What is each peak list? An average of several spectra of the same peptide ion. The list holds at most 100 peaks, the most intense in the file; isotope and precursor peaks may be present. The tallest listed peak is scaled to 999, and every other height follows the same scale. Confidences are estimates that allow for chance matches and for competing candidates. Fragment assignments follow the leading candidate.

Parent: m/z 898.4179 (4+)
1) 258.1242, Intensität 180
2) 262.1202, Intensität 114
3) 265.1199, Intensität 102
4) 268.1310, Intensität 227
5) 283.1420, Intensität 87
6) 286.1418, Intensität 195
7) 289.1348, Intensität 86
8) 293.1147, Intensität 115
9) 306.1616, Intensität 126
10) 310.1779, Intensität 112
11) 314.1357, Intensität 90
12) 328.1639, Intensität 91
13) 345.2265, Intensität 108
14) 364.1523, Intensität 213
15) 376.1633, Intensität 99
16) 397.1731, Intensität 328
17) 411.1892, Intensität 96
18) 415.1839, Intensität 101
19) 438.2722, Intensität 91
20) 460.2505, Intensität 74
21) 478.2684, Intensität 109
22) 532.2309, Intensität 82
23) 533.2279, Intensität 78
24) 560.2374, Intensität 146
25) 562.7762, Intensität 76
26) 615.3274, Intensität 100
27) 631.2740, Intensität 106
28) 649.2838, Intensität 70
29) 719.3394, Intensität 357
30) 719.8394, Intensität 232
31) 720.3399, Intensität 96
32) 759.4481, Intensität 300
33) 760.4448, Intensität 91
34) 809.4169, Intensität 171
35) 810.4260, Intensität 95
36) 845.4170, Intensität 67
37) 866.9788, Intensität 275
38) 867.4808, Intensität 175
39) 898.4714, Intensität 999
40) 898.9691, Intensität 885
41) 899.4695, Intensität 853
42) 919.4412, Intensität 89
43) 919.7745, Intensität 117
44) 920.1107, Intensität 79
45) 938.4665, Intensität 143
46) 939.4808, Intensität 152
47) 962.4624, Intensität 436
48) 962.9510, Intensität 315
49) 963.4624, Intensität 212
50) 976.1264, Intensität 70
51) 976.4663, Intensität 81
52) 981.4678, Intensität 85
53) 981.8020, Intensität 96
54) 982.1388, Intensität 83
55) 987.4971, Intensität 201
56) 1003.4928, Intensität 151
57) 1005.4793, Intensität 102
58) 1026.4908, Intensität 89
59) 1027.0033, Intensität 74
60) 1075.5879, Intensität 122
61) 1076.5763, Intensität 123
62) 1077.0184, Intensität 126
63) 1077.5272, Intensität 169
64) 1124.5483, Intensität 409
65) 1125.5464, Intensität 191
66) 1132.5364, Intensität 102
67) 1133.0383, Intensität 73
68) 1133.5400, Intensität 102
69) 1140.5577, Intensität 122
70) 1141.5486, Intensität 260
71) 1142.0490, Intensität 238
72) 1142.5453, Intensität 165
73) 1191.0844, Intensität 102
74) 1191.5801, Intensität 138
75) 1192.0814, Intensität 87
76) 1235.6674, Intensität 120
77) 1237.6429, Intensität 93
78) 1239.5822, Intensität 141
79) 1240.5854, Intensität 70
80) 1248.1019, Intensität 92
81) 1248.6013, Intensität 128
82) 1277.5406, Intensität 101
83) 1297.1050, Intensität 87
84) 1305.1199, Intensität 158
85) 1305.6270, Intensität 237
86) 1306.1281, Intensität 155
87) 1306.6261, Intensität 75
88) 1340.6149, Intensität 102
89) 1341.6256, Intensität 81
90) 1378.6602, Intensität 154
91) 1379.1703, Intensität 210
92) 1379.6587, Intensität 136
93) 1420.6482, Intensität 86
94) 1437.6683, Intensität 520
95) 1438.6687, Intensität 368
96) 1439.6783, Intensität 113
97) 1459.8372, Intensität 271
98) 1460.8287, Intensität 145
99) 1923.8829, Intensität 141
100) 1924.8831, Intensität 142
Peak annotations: 258.12 = int. AW | 262.12 = int. FN | 265.12 = int. EY-CO | 268.13 = b(3)-H2O | 283.14 = int. PGQ | 286.14 = b(3) | 293.11 = int. EY | 310.18 = y(2) | 314.14 = int. PTD | 328.16 = int. NNV | 364.15 = int. EYA | 376.16 = int. FNN | 397.17 = b(4)-H2O | 415.18 = b(4) | 438.27 = y(3) | 560.24 = b(5)-H2O | 562.78 = y(8)++ | 631.27 = b(6)-H2O | 649.28 = b(6) | 719.34 = y(11)++ | 719.84 = y(11)++ M+1 | 720.34 = y(11)++ M+2 | 809.42 = y(6) | 810.43 = y(6) M+1 | 919.44 = y(23)+++ | 919.77 = y(23)+++ M+1 | 920.11 = y(23)+++ M+2 | 938.47 = y(7) | 939.48 = y(7) M+1 | 962.46 = y(16)++ | 962.95 = y(16)++ M+1 | 963.46 = y(16)++ M+2 | 981.47 = y(24)+++ | 981.80 = y(24)+++ M+1 | 982.14 = y(24)+++ M+2 | 1026.49 = y(17)++ | 1027.00 = y(17)++ M+1 | 1077.02 = y(18)++ | 1077.53 = y(18)++ M+1 | 1124.55 = y(8) | 1125.55 = y(8) M+1 | 1132.54 = y(19)-H2O++ | 1133.04 = y(19)-H2O++ M+1 | 1133.54 = y(19)-H2O++ M+2 | 1141.55 = y(19)++ | 1142.05 = y(19)++ M+1 | 1142.55 = y(19)++ M+2 | 1191.08 = y(20)++ | 1191.58 = y(20)++ M+1 | 1192.08 = y(20)++ M+2 | 1239.58 = y(9) | 1240.59 = y(9) M+1 | 1248.10 = y(21)++ | 1248.60 = y(21)++ M+1 | 1305.12 = y(22)++ | 1305.63 = y(22)++ M+1 | 1306.13 = y(22)++ M+2 | 1306.63 = y(22)++ M+3 | 1340.61 = y(10) | 1341.63 = y(10) M+1 | 1378.66 = y(23)++ | 1379.17 = y(23)++ M+1 | 1379.66 = y(23)++ M+2 | 1437.67 = y(11) | 1438.67 = y(11) M+1 | 1439.68 = y(11) M+2 | 1923.88 = y(16) | 1924.88 = y(16) M+1
Hits:
1) EGVEYAWFNNVETKPGQGFPTDWENQEKYK | 99%
Mods: none | Explained intensity: 63% | Bond coverage: 19 of 29 | Species: Escherichia coli

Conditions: Sample source (organism): Escherichia coli. The method of fragmentation was HCD.